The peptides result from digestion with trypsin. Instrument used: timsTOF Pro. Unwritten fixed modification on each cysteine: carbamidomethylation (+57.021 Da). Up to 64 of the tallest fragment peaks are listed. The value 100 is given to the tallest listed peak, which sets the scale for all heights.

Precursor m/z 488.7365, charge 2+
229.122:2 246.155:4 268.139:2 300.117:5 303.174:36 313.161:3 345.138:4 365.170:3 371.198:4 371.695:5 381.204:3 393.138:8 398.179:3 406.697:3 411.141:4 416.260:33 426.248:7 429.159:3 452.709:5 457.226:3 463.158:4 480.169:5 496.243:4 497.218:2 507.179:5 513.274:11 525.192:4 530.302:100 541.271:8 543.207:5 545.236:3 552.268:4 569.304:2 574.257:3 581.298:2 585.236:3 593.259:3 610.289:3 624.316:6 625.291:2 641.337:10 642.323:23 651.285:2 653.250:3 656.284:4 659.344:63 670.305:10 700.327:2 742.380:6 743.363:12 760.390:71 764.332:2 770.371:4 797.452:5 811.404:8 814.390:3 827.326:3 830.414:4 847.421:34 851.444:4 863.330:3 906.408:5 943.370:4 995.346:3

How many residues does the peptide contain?
Its length is 9 residues.

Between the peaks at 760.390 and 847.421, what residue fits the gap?
A gap of 87.031 fits serine (S), residue mass 87.032.

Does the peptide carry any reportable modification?
No modification to report.

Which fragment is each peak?
246.155 is y2+, 300.117 is b3-H2O+, 303.174 is y3+, 345.138 is int(TEN), 371.695 is y7-H2O++, 416.260 is y4+, 429.159 is b4-H2O+, 513.274 is y5-NH3+, 530.302 is y5+, 543.207 is b5-H2O+, 641.337 is y6-H2O+, 642.323 is y6-NH3+, 656.284 is b6-H2O+, 659.344 is y6+, 742.380 is y7-H2O+, 743.363 is y7-NH3+, 760.390 is y7+, 847.421 is y8+

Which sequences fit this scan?
ESTENIGAR
Probability correct: 99%

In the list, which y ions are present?
y2, y3, y4, y5, y6, y7 and y8.

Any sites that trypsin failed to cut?
It has none.

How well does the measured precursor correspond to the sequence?
Taking 488.7383 as the calculated m/z, the error equals -3.8 ppm.